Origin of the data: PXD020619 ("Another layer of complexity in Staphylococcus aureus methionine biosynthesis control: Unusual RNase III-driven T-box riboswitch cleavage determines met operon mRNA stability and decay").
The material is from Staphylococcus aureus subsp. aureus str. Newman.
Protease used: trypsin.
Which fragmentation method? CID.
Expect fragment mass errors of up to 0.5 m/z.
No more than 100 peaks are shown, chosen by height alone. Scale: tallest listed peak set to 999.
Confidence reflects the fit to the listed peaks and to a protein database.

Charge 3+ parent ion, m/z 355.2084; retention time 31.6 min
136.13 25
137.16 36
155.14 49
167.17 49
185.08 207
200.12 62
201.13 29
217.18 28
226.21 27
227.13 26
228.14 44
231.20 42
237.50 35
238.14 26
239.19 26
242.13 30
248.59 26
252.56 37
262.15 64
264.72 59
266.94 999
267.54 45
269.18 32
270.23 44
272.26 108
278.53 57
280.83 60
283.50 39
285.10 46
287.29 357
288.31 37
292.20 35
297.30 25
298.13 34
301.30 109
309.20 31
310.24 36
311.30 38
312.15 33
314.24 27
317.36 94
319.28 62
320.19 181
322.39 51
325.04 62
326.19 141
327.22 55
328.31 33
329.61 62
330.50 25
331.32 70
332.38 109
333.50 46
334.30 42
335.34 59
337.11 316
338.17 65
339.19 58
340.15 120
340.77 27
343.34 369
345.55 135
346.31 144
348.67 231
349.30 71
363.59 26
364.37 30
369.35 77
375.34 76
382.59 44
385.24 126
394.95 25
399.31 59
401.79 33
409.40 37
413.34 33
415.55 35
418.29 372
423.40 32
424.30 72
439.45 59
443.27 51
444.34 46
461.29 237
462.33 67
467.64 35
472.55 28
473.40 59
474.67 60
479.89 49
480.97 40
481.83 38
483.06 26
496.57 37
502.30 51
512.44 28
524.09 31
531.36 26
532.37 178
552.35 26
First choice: K(+8)GIGPAYVDK(+8)
Certainty: 0.75
Alternative assignments: anything else [0.25]
Measured neutral mass: 1062.603 Da
Peaks accounted for: 155.14 [y1] | 185.08 [y3^2+] | 266.94 [b6^2+] | 270.23 [y2] | 346.31 [b4-H2O] | 348.67 [b7^2+] | 461.29 [b5] | 462.33 [b5 isotope] | 532.37 [y4 or b6]